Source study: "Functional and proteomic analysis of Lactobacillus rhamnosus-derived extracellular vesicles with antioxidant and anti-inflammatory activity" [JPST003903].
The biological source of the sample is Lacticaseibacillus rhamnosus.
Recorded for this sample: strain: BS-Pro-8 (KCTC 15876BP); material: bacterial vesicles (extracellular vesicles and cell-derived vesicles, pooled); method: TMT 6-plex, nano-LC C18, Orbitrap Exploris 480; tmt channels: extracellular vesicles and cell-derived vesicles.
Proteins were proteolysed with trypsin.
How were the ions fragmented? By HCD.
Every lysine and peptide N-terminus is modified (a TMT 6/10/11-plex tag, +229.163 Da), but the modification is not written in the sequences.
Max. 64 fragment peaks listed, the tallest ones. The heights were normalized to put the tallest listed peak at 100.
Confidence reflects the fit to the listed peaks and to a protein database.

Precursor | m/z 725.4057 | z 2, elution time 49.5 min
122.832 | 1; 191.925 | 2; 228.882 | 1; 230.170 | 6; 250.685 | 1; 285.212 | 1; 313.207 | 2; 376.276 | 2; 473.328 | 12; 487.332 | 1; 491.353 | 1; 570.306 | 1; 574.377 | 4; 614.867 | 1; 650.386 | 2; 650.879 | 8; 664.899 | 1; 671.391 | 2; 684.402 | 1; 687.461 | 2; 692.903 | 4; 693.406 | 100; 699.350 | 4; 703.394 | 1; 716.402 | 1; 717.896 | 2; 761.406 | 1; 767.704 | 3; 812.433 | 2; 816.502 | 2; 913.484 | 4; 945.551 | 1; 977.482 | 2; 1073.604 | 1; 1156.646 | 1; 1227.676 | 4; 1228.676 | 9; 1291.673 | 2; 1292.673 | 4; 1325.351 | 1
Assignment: M(ox)QEEITPK
ID confidence: fairly high, 90%
Modified residues: oxidation on M1
Cleavages seen: 7 of 7
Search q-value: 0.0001
Fragment assignments:
122.832 | 1 = n/a; 191.925 | 2 = n/a; 228.882 | 1 = n/a; 230.170 | 6 = tag ion; 250.685 | 1 = n/a; 285.212 | 1 = n/a; 313.207 | 2 = n/a; 376.276 | 2 = y1; 473.328 | 12 = y2; 487.332 | 1 = n/a; 491.353 | 1 = n/a; 570.306 | 1 = b3-CH4SO; 574.377 | 4 = y3; 614.867 | 1 = n/a; 650.386 | 2 = n/a; 650.879 | 8 = n/a; 664.899 | 1 = n/a; 671.391 | 2 = n/a; 684.402 | 1 = n/a; 687.461 | 2 = y4; 692.903 | 4 = n/a; 693.406 | 100 = precursor-CH4SO^2; 699.350 | 4 = b4-CH4SO; 703.394 | 1 = n/a; 716.402 | 1 = precursor-H2O^2; 717.896 | 2 = n/a; 761.406 | 1 = n/a; 767.704 | 3 = n/a; 812.433 | 2 = b5-CH4SO; 816.502 | 2 = y5; 913.484 | 4 = b6-CH4SO; 945.551 | 1 = y6; 977.482 | 2 = b6; 1073.604 | 1 = y7; 1156.646 | 1 = n/a; 1227.676 | 4 = n/a; 1228.676 | 9 = n/a; 1291.673 | 2 = n/a; 1292.673 | 4 = n/a; 1325.351 | 1 = n/a